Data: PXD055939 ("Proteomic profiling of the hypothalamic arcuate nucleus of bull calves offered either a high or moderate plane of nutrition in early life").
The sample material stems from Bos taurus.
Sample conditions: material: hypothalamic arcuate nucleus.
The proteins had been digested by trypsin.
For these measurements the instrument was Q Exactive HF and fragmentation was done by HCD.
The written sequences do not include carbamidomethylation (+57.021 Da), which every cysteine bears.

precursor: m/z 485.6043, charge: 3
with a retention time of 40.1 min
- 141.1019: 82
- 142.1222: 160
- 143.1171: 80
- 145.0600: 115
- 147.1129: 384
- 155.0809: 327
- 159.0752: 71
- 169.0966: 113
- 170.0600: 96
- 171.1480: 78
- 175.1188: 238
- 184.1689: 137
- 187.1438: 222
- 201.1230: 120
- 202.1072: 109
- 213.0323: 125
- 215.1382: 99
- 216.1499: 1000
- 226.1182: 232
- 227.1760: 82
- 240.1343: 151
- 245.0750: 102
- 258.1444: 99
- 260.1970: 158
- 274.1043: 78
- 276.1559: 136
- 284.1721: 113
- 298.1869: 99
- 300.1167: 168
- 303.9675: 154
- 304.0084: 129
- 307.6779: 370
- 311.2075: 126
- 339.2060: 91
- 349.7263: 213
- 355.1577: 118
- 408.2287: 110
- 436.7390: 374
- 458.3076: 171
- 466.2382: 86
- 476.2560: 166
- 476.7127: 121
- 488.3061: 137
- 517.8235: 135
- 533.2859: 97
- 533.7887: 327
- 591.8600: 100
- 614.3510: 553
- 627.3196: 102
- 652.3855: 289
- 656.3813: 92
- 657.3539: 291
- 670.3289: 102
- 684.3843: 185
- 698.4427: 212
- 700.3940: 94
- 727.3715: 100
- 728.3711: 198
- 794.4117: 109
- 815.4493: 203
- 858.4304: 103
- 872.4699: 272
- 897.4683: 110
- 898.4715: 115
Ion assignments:
m/z 145.0600: b2
m/z 147.1129: y1
m/z 258.1444: y2-H2O
m/z 274.1043: b3
m/z 276.1559: y2
m/z 349.7263: y6^2
m/z 488.3061: y4
m/z 517.8235: y9^2
m/z 533.7887: b10^2
m/z 684.3843: y12^2
m/z 698.4427: y6
Ranked matches: {"SGEFHAKPIVIEK": 0.99}
Mods: none; Elemental formula: C67H107N17O19; Calculated monoisotopic mass: 1453.7929 Da; Explained intensity: 18%; Backbone bonds with an ion: 9 of 12; Protein match: Synemin (SYNM, E1BIS6); Location: 982-994; Neutral mass: 1453.791 Da; Order not shown by the fragments: H5-K7, P8-I9